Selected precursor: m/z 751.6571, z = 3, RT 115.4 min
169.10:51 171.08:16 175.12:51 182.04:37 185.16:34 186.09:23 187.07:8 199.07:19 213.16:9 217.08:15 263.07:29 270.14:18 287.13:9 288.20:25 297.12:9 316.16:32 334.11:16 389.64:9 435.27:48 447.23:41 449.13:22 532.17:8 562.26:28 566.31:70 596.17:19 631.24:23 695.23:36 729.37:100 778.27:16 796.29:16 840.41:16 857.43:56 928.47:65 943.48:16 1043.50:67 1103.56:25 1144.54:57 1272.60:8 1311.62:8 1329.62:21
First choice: DM(+15.99)GEM(+15.99)VTQGQTDAQYMFLR, confident, 99%
Precursor error: -2.4 ppm; Matched intensity: 72%; Cleavages seen: 16 of 18; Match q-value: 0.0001; From protein: Spectrin beta chain, non-erythrocytic 1 (Sptbn1, Q62261); Neutral mass: 2251.949 Da; Order not shown by the fragments: D1-M2, G3-E4
Peak assignments: 175.12 = y1, 288.20 = y2, 435.27 = y3, 566.31 = y4, 729.37 = y5, 857.43 = y6, 928.47 = y7, 1043.50 = y8, 1144.54 = y9, 1272.60 = y10, 1329.62 = y11, 263.07 = b2, 449.13 = b4, 596.17 = b5, 695.23 = b6, 796.29 = b7, 840.41 = y6-NH3, 1311.62 = y11-H2O, 199.07 = b2-CH4SO, 532.17 = b5-CH4SO, 631.24 = b6-CH4SO, 778.27 = b7-H2O, 186.09 = int. QG, 187.07 = int. GE, 217.08 = int. TD, 287.13 = int. TQG, 334.11 = int. M(+15.99)GE

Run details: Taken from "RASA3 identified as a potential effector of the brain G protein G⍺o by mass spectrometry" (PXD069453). The sample originates from Mus musculus. Sample conditions: material: whole brain lysate immunoprecipitate; treatment: anti-Gαo IP, GTPγS; dose: 100 µM nucleotide; extract: gel plug in-gel tryptic digest. For digestion, trypsin was used. The data come from Q Exactive Plus.